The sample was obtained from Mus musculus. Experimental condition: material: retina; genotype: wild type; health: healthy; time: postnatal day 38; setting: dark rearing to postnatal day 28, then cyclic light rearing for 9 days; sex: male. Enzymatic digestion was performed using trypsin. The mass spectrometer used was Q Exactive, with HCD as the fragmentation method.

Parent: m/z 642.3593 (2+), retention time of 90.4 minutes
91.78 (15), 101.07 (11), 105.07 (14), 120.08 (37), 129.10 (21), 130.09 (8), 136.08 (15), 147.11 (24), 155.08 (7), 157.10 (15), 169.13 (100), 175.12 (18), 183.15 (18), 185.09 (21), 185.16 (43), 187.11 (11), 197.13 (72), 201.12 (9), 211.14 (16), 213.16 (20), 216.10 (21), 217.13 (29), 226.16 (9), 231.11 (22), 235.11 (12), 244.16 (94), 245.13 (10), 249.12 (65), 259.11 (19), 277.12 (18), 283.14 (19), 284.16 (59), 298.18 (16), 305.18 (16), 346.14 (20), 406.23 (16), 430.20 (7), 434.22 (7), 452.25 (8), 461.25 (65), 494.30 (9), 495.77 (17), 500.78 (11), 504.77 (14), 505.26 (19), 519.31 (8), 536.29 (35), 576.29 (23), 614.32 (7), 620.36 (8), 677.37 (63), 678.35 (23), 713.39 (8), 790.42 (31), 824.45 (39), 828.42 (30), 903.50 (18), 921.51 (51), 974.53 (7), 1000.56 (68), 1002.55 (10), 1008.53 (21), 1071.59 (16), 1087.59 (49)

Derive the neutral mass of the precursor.
1282.704 Da, obtained as 2 × (m/z − 1.00728).

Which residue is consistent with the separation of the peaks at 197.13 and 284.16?
The step is 87.03; serine (S) has residue mass 87.03 and matches it.

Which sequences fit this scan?
PVSPLLTAAGMAR (very strong)

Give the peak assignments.
  169.13 a2
  175.12 y1
  197.13 b2
  284.16 b3
  298.18 int. SPL
  434.22 y4
  494.30 b5
  500.78 y10++
  505.26 y5
  576.29 y6
  790.42 y8
  903.50 y9
  1000.56 y10
  1087.59 y11

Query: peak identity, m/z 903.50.
m/z 903.50 = y9; the last 9 residues (LLTAAGMAR), charge 1+.

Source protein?
Creatine kinase U-type, mitochondrial (Ckmt1, P30275), residues 231 to 243.

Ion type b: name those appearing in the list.
b2, b3 and b5.